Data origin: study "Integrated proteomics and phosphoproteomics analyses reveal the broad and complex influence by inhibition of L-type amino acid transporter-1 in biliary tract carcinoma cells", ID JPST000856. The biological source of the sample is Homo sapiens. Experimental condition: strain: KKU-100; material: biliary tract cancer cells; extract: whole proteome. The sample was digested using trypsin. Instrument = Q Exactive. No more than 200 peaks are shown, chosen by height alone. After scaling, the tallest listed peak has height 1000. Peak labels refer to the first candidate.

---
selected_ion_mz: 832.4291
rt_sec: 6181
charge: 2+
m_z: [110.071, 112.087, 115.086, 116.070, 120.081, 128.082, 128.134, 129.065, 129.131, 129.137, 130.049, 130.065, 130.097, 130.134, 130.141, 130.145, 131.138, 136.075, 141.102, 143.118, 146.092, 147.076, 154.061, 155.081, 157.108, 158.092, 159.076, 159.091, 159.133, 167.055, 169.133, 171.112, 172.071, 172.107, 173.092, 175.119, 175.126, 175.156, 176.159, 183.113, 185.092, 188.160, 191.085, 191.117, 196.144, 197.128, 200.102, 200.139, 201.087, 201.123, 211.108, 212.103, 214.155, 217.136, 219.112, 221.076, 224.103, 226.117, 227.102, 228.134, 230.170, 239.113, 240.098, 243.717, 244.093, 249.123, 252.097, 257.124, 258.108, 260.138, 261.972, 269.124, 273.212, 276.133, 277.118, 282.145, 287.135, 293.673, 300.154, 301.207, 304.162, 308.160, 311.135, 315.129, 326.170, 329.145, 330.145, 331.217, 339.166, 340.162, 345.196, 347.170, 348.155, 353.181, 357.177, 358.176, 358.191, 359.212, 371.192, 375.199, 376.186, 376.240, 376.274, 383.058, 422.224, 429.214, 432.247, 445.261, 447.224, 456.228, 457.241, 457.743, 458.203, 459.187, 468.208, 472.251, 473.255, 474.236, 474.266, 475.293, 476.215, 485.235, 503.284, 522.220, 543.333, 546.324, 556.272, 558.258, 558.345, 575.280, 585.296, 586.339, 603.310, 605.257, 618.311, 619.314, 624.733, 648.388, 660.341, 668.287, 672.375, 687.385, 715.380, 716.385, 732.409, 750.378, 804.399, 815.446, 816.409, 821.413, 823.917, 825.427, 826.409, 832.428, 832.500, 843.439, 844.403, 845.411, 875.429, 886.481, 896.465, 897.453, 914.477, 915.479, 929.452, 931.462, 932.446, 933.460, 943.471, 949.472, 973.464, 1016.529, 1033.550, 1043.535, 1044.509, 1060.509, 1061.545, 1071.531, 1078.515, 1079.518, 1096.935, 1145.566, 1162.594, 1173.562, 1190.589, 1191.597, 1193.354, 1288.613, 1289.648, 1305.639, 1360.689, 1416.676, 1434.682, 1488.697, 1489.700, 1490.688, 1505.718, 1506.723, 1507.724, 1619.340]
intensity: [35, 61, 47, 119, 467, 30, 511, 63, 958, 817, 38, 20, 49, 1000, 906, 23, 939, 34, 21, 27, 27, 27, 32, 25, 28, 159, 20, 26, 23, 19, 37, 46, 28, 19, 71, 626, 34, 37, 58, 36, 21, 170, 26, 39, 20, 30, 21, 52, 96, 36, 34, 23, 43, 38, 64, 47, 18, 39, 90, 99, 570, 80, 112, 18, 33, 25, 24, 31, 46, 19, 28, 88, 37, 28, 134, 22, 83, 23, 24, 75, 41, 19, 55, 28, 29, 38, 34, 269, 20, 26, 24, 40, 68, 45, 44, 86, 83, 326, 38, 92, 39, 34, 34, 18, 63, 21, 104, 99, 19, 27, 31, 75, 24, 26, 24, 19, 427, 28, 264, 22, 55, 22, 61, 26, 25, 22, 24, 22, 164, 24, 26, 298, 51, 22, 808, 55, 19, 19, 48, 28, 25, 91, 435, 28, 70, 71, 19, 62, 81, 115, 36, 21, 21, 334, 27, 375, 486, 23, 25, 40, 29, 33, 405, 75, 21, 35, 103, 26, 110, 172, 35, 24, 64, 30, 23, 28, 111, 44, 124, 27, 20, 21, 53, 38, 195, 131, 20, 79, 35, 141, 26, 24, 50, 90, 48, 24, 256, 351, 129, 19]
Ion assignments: 112.09 -> immonium R-NH3, 120.08 -> immonium F, 128.13 -> reporter, 129.13 -> reporter, 129.14 -> reporter, 130.13 -> reporter, 130.14 -> reporter, 130.15 -> reporter, 131.14 -> reporter, 143.12 -> internal VA-CO, 157.11 -> y1-H2O, 158.09 -> y1-NH3, 171.11 -> internal VA, 172.11 -> internal QA-CO, 173.09 -> internal AE-CO, 175.12 -> y1, 191.12 -> internal AF-CO, 200.10 -> internal QA, 200.14 -> internal NL-CO, 201.09 -> internal AE, 219.11 -> internal AF, 228.13 -> internal NL, 230.17 -> cleaved tag, 240.10 -> internal EQ-H2O, 249.12 -> internal FE-CO, 258.11 -> internal EQ, 277.12 -> internal FE, 282.15 -> internal EVA-H2O, 287.14 -> y2-NH3, 300.15 -> internal EVA, 304.16 -> y2, 311.14 -> internal EQA-H2O, 329.15 -> internal EQA, 330.15 -> internal AFE-H2O, 331.22 -> a1, 339.17 -> internal NLE-H2O, 347.17 -> internal QAF, 348.16 -> internal AFE, 353.18 -> internal LEQ-H2O, 357.18 -> internal NLE, 358.18 -> y3-NH3, 359.21 -> b1, 371.19 -> internal LEQ, 375.20 -> y3, 376.19 -> internal FEV, 445.26 -> a2, 447.22 -> internal AFEV, 456.23 -> b2-NH3, 457.24 -> y4-NH3, 473.26 -> b2, 474.27 -> y4, 476.22 -> internal EQAF, 485.24 -> internal NLEQ, 558.35 -> a3, 585.30 -> y5-H2O, 586.34 -> b3, 603.31 -> y5, 687.39 -> a4, 715.38 -> b4, 716.39 -> b4 iso1, 750.38 -> y6, 815.45 -> a5, 821.41 -> y7, 823.92 -> precursor-NH3 2+, 825.43 -> b5-H2O, 826.41 -> b5-NH3, 832.43 -> precursor 2+, 843.44 -> b5, 886.48 -> a6, 896.47 -> b6-H2O, 897.45 -> b6-NH3, 914.48 -> b6, 915.48 -> b6 iso1, 931.46 -> y8-H2O, 932.45 -> y8-NH3, 949.47 -> y8, 1033.55 -> a7, 1043.54 -> b7-H2O, 1060.51 -> y9-H2O, 1061.55 -> b7, 1078.52 -> y9, 1079.52 -> y9 iso1, 1162.59 -> a8, 1173.56 -> b8-NH3, 1190.59 -> b8, 1191.60 -> b8 iso1, 1288.61 -> y11-NH3, 1289.65 -> b9, 1305.64 -> y11, 1360.69 -> b10
Best candidate: [+229.1629]-ENLEQAFEVAER 99%
Formula: C69[13C]4H115N18[15N]O25
Calculated monoisotopic mass: 1662.8416 Da
Mass error: +1.2 ppm
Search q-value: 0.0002
From protein: Microtubule-actin cross-linking factor 1, isoforms 1/2/3/4/5 (MACF1, Q9UPN3)
Residues: 253-264
Species: Homo sapiens
Stretches of unproven order: none